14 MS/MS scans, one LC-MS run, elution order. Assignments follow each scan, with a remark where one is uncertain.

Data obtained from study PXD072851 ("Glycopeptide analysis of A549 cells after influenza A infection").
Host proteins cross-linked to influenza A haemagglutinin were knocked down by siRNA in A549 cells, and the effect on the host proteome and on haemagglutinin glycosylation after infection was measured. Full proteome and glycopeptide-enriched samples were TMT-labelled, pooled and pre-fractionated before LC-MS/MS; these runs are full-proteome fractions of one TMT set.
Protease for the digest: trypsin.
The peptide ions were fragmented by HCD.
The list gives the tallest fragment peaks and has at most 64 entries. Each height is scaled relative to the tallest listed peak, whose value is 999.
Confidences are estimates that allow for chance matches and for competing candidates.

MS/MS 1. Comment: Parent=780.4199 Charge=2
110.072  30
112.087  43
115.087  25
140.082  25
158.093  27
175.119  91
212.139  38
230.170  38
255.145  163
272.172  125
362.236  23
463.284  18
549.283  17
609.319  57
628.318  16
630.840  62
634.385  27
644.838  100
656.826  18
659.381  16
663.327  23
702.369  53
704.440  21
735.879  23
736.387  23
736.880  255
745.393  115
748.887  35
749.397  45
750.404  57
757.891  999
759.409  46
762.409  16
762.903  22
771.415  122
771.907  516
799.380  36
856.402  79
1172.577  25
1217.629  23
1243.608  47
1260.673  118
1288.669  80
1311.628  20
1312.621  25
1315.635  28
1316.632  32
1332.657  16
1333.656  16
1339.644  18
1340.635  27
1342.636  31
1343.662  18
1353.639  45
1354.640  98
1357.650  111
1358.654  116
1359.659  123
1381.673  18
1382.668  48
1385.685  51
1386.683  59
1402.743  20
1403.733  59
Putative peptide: (+304.21)-GTGR(+28.03)GGGGGGGGGAPR
P(correct): 90%
Peak annotations: 175.119 (y1), 272.172 (y2), 628.318 (y8), 799.380 (y11), 856.402 (y12), 549.283 (y14^2), 362.236 (b1), 463.284 (b2), 704.440 (b4), 1217.629 (b13), 609.319 (b13^2), 1288.669 (b14), 644.838 (b14^2), 158.093 (y1-NH3), 255.145 (y2-NH3), 1260.673 (a14), 771.415 (parent-H2O^2), 771.907 (parent-NH3^2), 112.087 (R-NH3 immonium)

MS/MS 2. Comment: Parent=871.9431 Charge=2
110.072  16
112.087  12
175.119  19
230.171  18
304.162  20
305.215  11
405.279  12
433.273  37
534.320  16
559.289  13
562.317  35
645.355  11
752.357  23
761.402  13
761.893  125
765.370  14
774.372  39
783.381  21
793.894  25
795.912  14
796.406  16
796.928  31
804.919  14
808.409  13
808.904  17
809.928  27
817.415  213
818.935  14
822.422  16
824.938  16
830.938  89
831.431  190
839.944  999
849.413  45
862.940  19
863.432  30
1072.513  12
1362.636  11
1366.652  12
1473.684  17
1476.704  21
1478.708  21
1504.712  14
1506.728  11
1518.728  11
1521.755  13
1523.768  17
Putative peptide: (+304.21)-QEM(+15.99)ASASSSQR(+28.03)GR
P(correct): 35%
Next best: anything else - 65%
Peak annotations: 175.119 (y1), 433.273 (b1), 562.317 (b2), 645.355 (b3-CH4SO), 849.413 (b5-H2O), 405.279 (a1), 534.320 (a2), 839.944 (parent-CH4SO^2), 862.940 (parent-H2O^2), 863.432 (parent-NH3^2), 112.087 (R-NH3 immonium), 305.215 (whole tag)

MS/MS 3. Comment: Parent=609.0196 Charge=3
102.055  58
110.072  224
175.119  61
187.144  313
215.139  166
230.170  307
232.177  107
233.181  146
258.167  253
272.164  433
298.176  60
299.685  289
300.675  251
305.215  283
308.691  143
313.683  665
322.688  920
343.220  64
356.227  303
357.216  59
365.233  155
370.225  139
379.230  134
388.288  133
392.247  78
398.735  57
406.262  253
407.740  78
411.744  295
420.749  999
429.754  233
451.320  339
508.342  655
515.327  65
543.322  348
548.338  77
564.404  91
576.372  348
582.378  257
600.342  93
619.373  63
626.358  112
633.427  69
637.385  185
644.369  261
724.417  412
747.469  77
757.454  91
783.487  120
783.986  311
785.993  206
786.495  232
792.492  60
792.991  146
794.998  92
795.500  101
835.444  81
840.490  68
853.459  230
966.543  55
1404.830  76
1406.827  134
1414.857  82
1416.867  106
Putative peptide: (+304.21)-THTITIESEGK(+304.21) as its M+1 isotope
P(correct): 99%
Peak annotations: 451.320 (y1), 508.342 (y2), 637.385 (y3), 724.417 (y4), 853.459 (y5), 966.543 (y6), 406.262 (b1), 543.322 (b2), 272.164 (b2^2), 644.369 (b3), 322.688 (b3^2), 757.454 (b4), 379.230 (b4^2), 429.754 (b5^2), 619.373 (y3-H2O), 835.444 (y5-H2O), 626.358 (b3-H2O), 313.683 (b3-H2O^2), 370.225 (b4-H2O^2), 840.490 (b5-H2O), 420.749 (b5-H2O^2), 515.327 (a2), 187.144 (int(TI-CO)), 215.139 (int(TI)), 102.055 (E immonium), 110.072 (H immonium), 305.215 (whole tag)

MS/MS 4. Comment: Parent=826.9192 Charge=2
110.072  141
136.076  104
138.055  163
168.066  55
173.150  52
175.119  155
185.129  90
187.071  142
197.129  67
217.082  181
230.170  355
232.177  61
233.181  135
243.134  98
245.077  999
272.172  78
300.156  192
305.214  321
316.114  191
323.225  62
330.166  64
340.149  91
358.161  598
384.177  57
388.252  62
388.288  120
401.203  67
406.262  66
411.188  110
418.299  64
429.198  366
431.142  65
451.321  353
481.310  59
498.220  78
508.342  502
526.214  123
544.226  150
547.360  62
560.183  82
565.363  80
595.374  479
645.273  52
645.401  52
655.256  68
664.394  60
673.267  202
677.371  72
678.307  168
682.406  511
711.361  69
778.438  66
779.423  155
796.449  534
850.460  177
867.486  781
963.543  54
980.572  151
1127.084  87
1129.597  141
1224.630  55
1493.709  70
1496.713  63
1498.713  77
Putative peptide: DELADEIANSSGK(+304.21)
P(correct): 99%
Peak annotations: 451.321 (y1), 508.342 (y2), 595.374 (y3), 682.406 (y4), 796.449 (y5), 867.486 (y6), 980.572 (y7), 1224.630 (y9), 245.077 (b2), 358.161 (b3), 429.198 (b4), 544.226 (b5), 673.267 (b6), 664.394 (y4-H2O), 778.438 (y5-H2O), 779.423 (y5-NH3), 850.460 (y6-NH3), 963.543 (y7-NH3), 340.149 (b3-H2O), 411.188 (b4-H2O), 526.214 (b5-H2O), 655.256 (b6-H2O), 217.082 (a2), 330.166 (a3), 401.203 (a4), 645.273 (a6), 185.129 (int(LA)), 187.071 (int(AD)), 243.134 (int(EL)), 300.156 (int(LAD)), 316.114 (int(ADE)), 305.214 (whole tag)

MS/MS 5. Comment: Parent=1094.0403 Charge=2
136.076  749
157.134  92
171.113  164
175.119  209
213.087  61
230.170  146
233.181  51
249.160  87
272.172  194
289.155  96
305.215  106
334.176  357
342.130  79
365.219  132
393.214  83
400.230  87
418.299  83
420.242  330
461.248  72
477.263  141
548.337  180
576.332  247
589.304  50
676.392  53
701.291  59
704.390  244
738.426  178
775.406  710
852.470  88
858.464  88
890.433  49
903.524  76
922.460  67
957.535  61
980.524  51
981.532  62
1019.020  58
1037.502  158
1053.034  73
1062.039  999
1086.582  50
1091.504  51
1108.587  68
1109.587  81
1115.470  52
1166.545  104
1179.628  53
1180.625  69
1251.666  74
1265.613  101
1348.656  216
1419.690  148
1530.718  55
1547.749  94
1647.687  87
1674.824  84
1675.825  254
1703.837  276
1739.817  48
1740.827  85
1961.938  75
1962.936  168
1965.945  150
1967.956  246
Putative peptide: (+304.21)-N(+0.98)GVQAM(+15.99)VEFDSVQSAQR
P(correct): 99%
Peak annotations: 175.119 (y1), 461.248 (y4), 589.304 (y5), 775.406 (y7), 890.433 (y8), 1037.502 (y9), 1166.545 (y10), 1265.613 (y11), 420.242 (b1), 477.263 (b2), 576.332 (b3), 704.390 (b4), 922.460 (b6), 1348.656 (y12-CH4SO), 1419.690 (y13-CH4SO), 1547.749 (y14-CH4SO), 1703.837 (y16-CH4SO), 858.464 (b6-CH4SO), 957.535 (b7-CH4SO), 1086.582 (b8-CH4SO), 548.337 (a3), 676.392 (a4), 1062.039 (parent-CH4SO^2), 305.215 (whole tag)

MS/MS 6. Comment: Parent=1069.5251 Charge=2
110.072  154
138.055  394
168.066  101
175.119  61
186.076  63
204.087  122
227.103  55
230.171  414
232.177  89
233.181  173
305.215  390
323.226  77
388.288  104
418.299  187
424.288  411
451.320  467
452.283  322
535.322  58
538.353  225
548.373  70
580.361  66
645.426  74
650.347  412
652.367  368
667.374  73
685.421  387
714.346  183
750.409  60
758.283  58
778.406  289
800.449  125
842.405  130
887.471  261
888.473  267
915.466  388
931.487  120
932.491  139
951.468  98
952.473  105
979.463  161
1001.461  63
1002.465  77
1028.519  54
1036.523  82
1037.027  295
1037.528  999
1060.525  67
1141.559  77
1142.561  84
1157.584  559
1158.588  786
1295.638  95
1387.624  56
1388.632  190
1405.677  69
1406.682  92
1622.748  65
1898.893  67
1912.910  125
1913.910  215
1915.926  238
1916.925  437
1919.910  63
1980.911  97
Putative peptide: (+304.21)-FM(+15.99)DQHPEMDFSK(+304.21) as its M+2 isotope
P(correct): 99%
Peak annotations: 451.320 (y1), 538.353 (y2), 685.421 (y3), 800.449 (y4), 931.487 (y5), 1060.525 (y6), 1157.584 (y7), 452.283 (b1), 714.346 (b3), 842.405 (b4), 979.463 (b5), 1405.677 (y9-NH3), 535.322 (b2-CH4SO), 650.347 (b3-CH4SO), 778.406 (b4-CH4SO), 915.466 (b5-CH4SO), 1141.559 (b7-CH4SO), 1387.624 (b9-CH4SO), 424.288 (a1), 951.468 (a5), 1036.523 (parent-CH4SO^2), 110.072 (H immonium), 305.215 (whole tag), 932.491 (y5 iso1), 952.473 (a5 iso1), 1037.027 (parent-CH4SO^2 iso1), 1037.528 (parent-CH4SO^2 iso2), 1142.561 (b7-CH4SO iso1), 1158.588 (y7 iso1), 1388.632 (b9-CH4SO iso1), 1406.682 (y9-NH3 iso1)

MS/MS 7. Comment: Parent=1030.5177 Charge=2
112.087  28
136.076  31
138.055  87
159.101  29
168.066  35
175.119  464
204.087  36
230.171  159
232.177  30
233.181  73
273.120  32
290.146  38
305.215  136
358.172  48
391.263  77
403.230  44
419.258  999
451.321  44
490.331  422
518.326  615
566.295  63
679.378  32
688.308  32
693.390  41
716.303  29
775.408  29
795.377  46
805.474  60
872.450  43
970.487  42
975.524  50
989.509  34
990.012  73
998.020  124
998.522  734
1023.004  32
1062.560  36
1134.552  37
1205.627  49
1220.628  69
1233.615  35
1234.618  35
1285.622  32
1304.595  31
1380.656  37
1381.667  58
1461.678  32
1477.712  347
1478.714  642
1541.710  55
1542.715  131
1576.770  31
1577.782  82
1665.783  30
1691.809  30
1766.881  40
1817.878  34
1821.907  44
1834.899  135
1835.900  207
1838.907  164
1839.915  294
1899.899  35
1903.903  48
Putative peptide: (+304.21)-NVPC(+57.02)GTSGGVM(+15.99)IYIDR as its M+1 isotope
P(correct): 99%
Peak annotations: 175.119 (y1), 290.146 (y2), 403.230 (y3), 566.295 (y4), 679.378 (y5), 1541.710 (y14), 419.258 (b1), 518.326 (b2), 775.408 (b4), 1134.552 (b9), 1233.615 (b10), 1380.656 (b11), 273.120 (y2-NH3), 975.524 (y9-CH4SO), 1062.560 (y10-CH4SO), 1220.628 (y12-CH4SO), 1477.712 (y14-CH4SO), 391.263 (a1), 490.331 (a2), 1205.627 (a10), 998.020 (parent-CH4SO^2), 112.087 (R-NH3 immonium), 136.076 (Y immonium), 305.215 (whole tag), 998.522 (parent-CH4SO^2 iso1), 1234.618 (b10 iso1), 1381.667 (b11 iso1), 1478.714 (y14-CH4SO iso1), 1542.715 (y14 iso1)

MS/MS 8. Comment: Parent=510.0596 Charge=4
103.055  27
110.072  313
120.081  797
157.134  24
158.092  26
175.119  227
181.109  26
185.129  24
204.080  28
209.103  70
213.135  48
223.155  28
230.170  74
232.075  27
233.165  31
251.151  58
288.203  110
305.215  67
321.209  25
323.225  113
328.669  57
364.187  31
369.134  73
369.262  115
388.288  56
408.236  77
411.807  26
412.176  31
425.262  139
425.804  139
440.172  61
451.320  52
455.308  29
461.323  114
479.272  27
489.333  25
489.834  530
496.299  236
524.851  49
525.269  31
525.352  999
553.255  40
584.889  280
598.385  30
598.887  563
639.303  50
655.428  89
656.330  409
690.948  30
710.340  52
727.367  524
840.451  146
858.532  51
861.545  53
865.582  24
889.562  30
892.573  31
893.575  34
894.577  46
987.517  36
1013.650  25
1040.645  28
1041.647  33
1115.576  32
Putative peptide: (+304.21)-K(+304.21)LAGAFLAC(+57.02)AHLR as its M+1 isotope
P(correct): 99%
Peak annotations: 175.119 (y1), 288.203 (y2), 425.262 (y3), 213.135 (y3^2), 496.299 (y4), 656.330 (y5), 328.669 (y5^2), 727.367 (y6), 364.187 (y6^2), 840.451 (y7), 987.517 (y8), 1115.576 (y10), 369.262 (b1^2), 425.804 (b2^2), 461.323 (b3^2), 489.834 (b4^2), 525.352 (b5^2), 598.887 (b6^2), 655.428 (b7^2), 690.948 (b8^2), 158.092 (y1-NH3), 408.236 (y3-NH3), 479.272 (y4-NH3), 639.303 (y5-NH3), 710.340 (y6-NH3), 157.134 (int(LA-CO)), 181.109 (int(AH-CO)), 185.129 (int(LA)), 204.080 (int(AC(+57.02)-CO)), 209.103 (int(AH)), 223.155 (int(HL-CO)), 232.075 (int(AC(+57.02))), 251.151 (int(HL)), 369.134 (int(C(+57.02)AH)), 440.172 (int(AC(+57.02)AH)), 110.072 (H immonium), 120.081 (F immonium), 305.215 (whole tag)

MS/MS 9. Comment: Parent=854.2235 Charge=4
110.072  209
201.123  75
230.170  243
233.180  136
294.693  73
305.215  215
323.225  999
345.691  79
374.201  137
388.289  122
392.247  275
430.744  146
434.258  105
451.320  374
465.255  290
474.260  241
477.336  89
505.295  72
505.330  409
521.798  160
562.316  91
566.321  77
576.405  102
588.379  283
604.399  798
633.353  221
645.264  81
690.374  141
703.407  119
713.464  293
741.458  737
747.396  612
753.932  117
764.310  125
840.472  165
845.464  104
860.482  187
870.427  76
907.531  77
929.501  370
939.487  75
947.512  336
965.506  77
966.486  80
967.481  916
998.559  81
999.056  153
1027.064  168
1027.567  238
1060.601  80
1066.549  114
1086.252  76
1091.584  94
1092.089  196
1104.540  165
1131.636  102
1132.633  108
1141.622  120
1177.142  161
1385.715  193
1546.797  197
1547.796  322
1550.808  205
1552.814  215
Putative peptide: (+304.21)-EAGAGGLSIAVEGPSK(+304.21)AEITFDDHK(+304.21) as its M+2 isotope
P(correct): 99%
Peak annotations: 451.320 (y1), 588.379 (y2), 294.693 (y2^2), 703.407 (y3), 965.506 (y5), 1066.549 (y6), 998.559 (y12^2), 1027.064 (y13^2), 1091.584 (y14^2), 434.258 (b1), 505.295 (b2), 562.316 (b3), 633.353 (b4), 690.374 (b5), 747.396 (b6), 860.482 (b7), 947.512 (b8), 1060.601 (b9), 1131.636 (b10), 929.501 (b8-H2O), 110.072 (H immonium), 305.215 (whole tag), 999.056 (y12^2 iso1), 1027.567 (y13^2 iso1), 1092.089 (y14^2 iso1), 1132.633 (b10 iso1)

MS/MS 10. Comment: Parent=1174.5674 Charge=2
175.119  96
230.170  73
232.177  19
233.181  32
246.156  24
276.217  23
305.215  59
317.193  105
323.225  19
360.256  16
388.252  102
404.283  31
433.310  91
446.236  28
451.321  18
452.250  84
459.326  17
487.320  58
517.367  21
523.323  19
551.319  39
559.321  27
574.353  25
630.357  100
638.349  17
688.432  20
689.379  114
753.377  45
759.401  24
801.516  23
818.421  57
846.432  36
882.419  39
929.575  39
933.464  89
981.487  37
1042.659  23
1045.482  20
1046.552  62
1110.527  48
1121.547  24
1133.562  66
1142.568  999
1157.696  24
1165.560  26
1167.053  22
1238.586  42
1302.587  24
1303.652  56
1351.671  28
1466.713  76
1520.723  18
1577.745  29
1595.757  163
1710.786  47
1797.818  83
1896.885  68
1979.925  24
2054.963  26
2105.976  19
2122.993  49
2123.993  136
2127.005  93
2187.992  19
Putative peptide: (+304.21)-M(+15.99)VSDEYEQLSSEALEAAR
P(correct): 99%
Peak annotations: 175.119 (y1), 246.156 (y2), 317.193 (y3), 446.236 (y4), 559.321 (y5), 630.357 (y6), 759.401 (y7), 846.432 (y8), 933.464 (y9), 1046.552 (y10), 1303.652 (y12), 1466.713 (y13), 1595.757 (y14), 1710.786 (y15), 1797.818 (y16), 1896.885 (y17), 452.250 (b1), 551.319 (b2), 638.349 (b3), 753.377 (b4), 882.419 (b5), 1045.482 (b6), 1302.587 (b8), 1577.745 (y14-H2O), 487.320 (b2-CH4SO), 574.353 (b3-CH4SO), 689.379 (b4-CH4SO), 818.421 (b5-CH4SO), 981.487 (b6-CH4SO), 1110.527 (b7-CH4SO), 1238.586 (b8-CH4SO), 1351.671 (b9-CH4SO), 523.323 (a2), 1142.568 (parent-CH4SO^2), 1165.560 (parent-H2O^2), 305.215 (whole tag)

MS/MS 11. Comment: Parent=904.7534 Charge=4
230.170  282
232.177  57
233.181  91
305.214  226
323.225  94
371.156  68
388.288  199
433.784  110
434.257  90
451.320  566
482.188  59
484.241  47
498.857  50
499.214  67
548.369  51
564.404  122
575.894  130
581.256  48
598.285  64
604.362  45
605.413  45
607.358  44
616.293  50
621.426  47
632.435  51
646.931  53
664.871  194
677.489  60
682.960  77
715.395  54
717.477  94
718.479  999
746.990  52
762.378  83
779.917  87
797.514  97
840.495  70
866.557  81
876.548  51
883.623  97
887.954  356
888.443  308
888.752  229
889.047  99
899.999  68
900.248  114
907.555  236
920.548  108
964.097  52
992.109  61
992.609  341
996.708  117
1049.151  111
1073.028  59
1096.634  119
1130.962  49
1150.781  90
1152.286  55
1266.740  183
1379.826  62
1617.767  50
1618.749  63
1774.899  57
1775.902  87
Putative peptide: (+304.21)-EK(+304.21)PSYDTETDPSEGLM(+15.99)NVLK(+304.21)K(+304.21) as its M+2 isotope
P(correct): 99%
Peak annotations: 451.320 (y1), 883.623 (y2), 996.708 (y3), 498.857 (y3^2), 605.413 (y5^2), 920.548 (y11^2), 434.257 (b1), 866.557 (b2), 433.784 (b2^2), 607.358 (b5^2), 664.871 (b6^2), 715.395 (b7^2), 779.917 (b8^2), 1774.899 (b10), 887.954 (b10^2), 1073.028 (b14^2), 899.999 (parent-NH3^4), 371.156 (int(PSEG)), 484.241 (int(PSEGL)), 305.214 (whole tag), 900.248 (parent-NH3^4 iso1), 1775.902 (b10 iso1)

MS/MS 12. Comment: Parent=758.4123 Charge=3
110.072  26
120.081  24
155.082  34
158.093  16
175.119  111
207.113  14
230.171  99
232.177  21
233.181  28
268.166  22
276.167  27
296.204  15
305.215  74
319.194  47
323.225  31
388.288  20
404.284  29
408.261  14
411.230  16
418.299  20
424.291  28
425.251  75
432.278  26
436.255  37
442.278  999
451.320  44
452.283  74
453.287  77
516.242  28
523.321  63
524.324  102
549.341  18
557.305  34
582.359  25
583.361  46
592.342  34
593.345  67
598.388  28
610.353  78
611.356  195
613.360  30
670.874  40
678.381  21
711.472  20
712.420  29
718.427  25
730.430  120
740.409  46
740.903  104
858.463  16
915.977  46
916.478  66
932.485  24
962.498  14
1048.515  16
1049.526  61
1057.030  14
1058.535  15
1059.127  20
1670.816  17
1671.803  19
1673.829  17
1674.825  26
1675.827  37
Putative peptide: (+304.21)-MLEK(+304.21)DDFLDDPGLR as its M+1 isotope
P(correct): 99%
Peak annotations: 175.119 (y1), 442.278 (y4), 557.305 (y5), 932.485 (y8), 436.255 (b1), 549.341 (b2), 678.381 (b3), 613.360 (b5^2), 670.874 (b6^2), 858.463 (b9^2), 915.977 (b10^2), 158.093 (y1-NH3), 425.251 (y4-NH3), 408.261 (a1), 155.082 (int(PG)), 268.166 (int(PGL)), 120.081 (F immonium), 305.215 (whole tag), 916.478 (b10^2 iso1)

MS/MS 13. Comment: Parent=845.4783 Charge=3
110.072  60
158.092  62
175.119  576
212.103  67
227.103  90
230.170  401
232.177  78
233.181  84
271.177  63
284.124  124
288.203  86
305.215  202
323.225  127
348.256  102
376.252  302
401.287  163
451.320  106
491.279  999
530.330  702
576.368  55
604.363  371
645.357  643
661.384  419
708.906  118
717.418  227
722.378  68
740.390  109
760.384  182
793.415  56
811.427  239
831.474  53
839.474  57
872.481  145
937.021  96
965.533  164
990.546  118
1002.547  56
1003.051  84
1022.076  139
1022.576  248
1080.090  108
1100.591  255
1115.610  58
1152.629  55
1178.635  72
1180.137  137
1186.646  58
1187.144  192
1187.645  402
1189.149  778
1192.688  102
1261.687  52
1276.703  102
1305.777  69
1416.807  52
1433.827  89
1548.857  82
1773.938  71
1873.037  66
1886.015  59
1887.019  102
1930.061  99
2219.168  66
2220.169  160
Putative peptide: (+304.21)-ADIGPNLDQLK(+304.21)DDEILR as its M+1 isotope
P(correct): 99%
Peak annotations: 175.119 (y1), 288.203 (y2), 401.287 (y3), 530.330 (y4), 645.357 (y5), 760.384 (y6), 1192.688 (y7), 1305.777 (y8), 1433.827 (y9), 717.418 (y9^2), 1548.857 (y10), 831.474 (y11^2), 1873.037 (y13), 937.021 (y13^2), 1930.061 (y14), 965.533 (y14^2), 1022.076 (y15^2), 376.252 (b1), 491.279 (b2), 604.363 (b3), 661.384 (b4), 872.481 (b6), 1100.591 (b8), 1002.547 (b13^2), 158.092 (y1-NH3), 271.177 (y2-NH3), 1416.807 (y9-NH3), 708.906 (y9-NH3^2), 348.256 (a1), 576.368 (a3), 839.474 (parent-NH3^3), 212.103 (int(PN)), 305.215 (whole tag), 1003.051 (b13^2 iso1), 1022.576 (y15^2 iso1)

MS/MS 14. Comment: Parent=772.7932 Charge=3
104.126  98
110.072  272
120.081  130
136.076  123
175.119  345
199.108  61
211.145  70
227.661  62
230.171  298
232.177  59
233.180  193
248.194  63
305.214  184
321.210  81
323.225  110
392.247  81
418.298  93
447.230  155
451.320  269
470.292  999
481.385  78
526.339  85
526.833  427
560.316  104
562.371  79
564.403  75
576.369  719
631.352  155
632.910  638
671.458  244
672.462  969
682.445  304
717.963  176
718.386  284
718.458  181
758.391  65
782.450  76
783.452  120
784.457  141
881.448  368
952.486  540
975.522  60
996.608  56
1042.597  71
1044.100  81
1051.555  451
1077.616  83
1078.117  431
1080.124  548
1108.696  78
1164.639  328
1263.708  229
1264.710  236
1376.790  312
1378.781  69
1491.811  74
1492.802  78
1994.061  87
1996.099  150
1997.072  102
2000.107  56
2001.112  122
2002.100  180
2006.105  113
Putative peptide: (+304.21)-SK(+304.21)DIVLVAYSALGSQR as its M+1 isotope
P(correct): 99%
Peak annotations: 175.119 (y1), 447.230 (y4), 560.316 (y5), 631.352 (y6), 718.386 (y7), 881.448 (y8), 952.486 (y9), 1051.555 (y10), 1164.639 (y11), 1263.708 (y12), 1376.790 (y13), 1491.811 (y14), 392.247 (b1), 470.292 (b3^2), 526.833 (b4^2), 576.369 (b5^2), 632.910 (b6^2), 682.445 (b7^2), 717.963 (b8^2), 136.076 (Y immonium), 305.214 (whole tag), 718.458 (b8^2 iso1), 1264.710 (y12 iso1), 1492.802 (y14 iso1)